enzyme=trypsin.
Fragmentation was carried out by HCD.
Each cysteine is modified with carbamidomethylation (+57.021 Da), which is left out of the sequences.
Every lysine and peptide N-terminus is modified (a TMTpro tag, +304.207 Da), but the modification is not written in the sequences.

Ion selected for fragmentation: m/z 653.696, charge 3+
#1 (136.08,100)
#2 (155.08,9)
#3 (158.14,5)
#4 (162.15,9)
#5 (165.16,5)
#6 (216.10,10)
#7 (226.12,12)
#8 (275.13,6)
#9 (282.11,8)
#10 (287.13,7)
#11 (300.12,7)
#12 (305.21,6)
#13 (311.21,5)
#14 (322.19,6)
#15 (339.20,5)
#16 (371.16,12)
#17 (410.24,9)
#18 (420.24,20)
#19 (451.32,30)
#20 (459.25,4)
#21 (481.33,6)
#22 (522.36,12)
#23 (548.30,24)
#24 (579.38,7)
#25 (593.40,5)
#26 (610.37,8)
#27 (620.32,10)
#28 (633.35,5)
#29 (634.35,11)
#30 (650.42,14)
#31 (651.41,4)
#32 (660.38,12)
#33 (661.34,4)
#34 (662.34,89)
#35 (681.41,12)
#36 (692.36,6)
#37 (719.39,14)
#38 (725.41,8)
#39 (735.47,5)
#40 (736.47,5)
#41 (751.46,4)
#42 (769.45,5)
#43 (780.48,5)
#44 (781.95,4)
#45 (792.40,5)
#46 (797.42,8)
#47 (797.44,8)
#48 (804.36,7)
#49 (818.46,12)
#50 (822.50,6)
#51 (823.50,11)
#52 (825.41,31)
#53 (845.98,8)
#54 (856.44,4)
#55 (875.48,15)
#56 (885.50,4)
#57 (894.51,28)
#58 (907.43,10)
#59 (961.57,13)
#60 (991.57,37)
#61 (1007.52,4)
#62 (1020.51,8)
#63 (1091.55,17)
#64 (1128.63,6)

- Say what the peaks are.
  451.32	y1
522.36	y2
593.40	y3
650.42	y4
751.46	y5
420.24	b1
620.32	b3
719.39	b4
818.46	b5
875.48	b6
305.21	intact tag

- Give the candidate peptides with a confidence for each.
  DAEVVGMTTTGAAK (0.99)

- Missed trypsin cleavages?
  None present.

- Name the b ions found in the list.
  b1, b3, b4, b5 and b6.

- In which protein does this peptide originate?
  NFX1-type zinc finger-containing protein 1 (Znfx1, Q8R151), residues 970 to 983.

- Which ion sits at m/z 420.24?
  m/z 420.24 is due to b1, that is, the first residue (D), charge 1+.